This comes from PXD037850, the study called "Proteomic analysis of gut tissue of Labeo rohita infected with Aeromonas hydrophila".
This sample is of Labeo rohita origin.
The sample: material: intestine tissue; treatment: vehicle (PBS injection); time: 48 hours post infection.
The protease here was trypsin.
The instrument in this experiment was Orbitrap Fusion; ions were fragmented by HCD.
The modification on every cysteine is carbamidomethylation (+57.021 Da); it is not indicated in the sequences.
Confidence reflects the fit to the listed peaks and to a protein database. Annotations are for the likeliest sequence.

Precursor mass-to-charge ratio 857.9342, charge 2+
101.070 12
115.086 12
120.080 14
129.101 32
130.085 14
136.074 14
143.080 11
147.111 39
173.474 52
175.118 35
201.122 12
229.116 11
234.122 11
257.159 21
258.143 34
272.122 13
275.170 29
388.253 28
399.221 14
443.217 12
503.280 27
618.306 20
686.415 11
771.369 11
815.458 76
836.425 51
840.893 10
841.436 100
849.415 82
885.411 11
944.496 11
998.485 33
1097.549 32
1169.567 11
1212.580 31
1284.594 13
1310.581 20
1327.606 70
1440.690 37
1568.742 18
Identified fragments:
147.111: y(1) +K
275.170: y(2) +Q
388.253: y(3) +L
503.280: y(4) +D
618.306: y(5) +D
944.496: y(8) +NLV
143.080: b(1) +[+43.0058]-V
272.122: b(2) +E
885.411: b(7)
998.485: b(8) +L
1097.549: b(9) +V
1212.580: b(10) +D
1327.606: b(11) +D
1440.690: b(12) +L
1568.742: b(13) +Q
129.101: y(1)-H2O
130.085: y(1)-NH3
257.159: y(2)-H2O
258.143: y(2)-NH3
1310.581: b(11)-NH3
115.086: a(1)
849.415: parent-NH3²⁺
201.122: int(EV-CO)
229.116: int(EV)
101.070: imm Q
Sequences that fit: {"[+43.0058]-VEVERDNLVDDLQK": 0.85, "other": 0.15}
Calculated monoisotopic mass: 1713.8533 Da | Mass error: +0.3 ppm | Neutral mass: 1713.854 Da